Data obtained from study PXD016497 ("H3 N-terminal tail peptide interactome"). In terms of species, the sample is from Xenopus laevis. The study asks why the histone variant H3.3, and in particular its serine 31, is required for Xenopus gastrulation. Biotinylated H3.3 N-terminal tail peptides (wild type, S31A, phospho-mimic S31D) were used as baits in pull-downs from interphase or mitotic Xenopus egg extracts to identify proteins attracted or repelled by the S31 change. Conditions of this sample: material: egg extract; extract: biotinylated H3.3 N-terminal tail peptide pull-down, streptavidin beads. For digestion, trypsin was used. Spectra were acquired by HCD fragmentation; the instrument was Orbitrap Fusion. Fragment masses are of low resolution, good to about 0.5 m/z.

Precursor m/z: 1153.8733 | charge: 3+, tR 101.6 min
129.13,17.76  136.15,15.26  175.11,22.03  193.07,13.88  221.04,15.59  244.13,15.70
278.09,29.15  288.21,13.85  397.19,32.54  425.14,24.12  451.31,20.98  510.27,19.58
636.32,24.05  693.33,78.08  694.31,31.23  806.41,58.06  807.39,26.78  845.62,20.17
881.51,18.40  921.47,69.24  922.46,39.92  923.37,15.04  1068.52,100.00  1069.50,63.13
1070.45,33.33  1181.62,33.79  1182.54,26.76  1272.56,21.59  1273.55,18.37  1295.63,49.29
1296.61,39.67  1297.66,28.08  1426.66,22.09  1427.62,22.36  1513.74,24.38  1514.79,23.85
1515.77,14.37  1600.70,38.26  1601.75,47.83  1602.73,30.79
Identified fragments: 175.11 y1 | 288.21 y2 | 451.31 y3 | 636.32 y5 | 693.33 y6 | 806.41 y7 | 921.47 y8 | 1068.52 y9 | 1181.62 y10 | 1295.63 y11 | 1426.66 y12 | 1513.74 y13 | 1600.70 y14 | 221.04 b2 | 278.09 b3 | 425.14 b4 | 1272.56 b11 | 845.62 b15²⁺ | 193.07 a2 | 397.19 a4 | 510.27 a5 | 136.15 immonium Y | 694.31 y6 13C | 807.39 y7 13C | 922.46 y8 13C | 1069.50 y9 13C | 1182.54 y10 13C | 1273.55 b11 13C | 1296.61 y11 13C | 1427.62 y12 13C | 1514.79 y13 13C
Best match: GYGFIEYDKAQSSQDAVSSMNLFDLGGQYLR (99%)
Modified residues: none; Explained intensity: 82%; Cleavages seen: 18 of 30; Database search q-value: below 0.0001; Precursor neutral mass: 3458.598 Da; Residues the ladder does not order: G1-Y2, I5-Q11, S12-D15, A16-V17, G27-Q28